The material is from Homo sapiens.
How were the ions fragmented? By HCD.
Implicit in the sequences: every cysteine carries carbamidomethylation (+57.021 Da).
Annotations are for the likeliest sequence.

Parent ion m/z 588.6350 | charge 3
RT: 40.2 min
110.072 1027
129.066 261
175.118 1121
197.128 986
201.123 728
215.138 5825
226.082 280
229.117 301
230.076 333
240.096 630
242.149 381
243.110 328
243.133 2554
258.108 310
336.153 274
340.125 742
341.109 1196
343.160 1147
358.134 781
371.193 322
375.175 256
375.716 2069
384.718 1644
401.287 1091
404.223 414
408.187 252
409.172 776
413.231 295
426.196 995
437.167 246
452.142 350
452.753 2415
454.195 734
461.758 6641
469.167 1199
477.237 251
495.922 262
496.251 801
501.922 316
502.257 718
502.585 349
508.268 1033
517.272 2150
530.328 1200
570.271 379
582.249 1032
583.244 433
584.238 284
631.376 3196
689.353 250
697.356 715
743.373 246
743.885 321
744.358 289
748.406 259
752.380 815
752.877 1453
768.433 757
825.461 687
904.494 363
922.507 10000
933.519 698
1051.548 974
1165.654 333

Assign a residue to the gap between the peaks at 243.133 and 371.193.
The gap comes to 128.060. The residue that fits is glutamine (Q), residue mass 128.059.

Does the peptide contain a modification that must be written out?
No modification to report.

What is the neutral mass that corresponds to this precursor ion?
1762.883 Da, the result of (m/z minus 1.00728) times 3.

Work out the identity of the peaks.
110.072 -> Imm-H; 175.118 -> y1+; 201.123 -> int. DL-CO; 215.138 -> a2+; 229.117 -> int. DL; 230.076 -> int. ND; 240.096 -> int. EQ-H2O; 243.110 -> int. QN; 243.133 -> b2+; 258.108 -> int. EQ; 343.160 -> int. NDL; 358.134 -> int. QND; 371.193 -> b3+; 375.716 -> y6-H2O++; 384.718 -> y6++; 401.287 -> y3+; 404.223 -> y7-H2O++; 413.231 -> y7++; 452.753 -> y8-H2O++; 461.758 -> y8++; 517.272 -> y9-H2O++; 530.328 -> y4+; 582.249 -> b5-H2O+; 631.376 -> y5+; 697.356 -> y12++; 752.380 -> y13-H2O++; 752.877 -> y13-NH3++; 768.433 -> y6+; 825.461 -> y7+; 904.494 -> y8-H2O+; 922.507 -> y8+; 1051.548 -> y9+

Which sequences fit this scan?
LEQNDLEPGHTELLR
ID confidence: 99%

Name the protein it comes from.
FAS-associated death domain protein (FADD, Q13158), residues 50 to 64.

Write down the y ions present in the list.
y1, y3, y4, y5, y6, y7, y8, y9 and y12.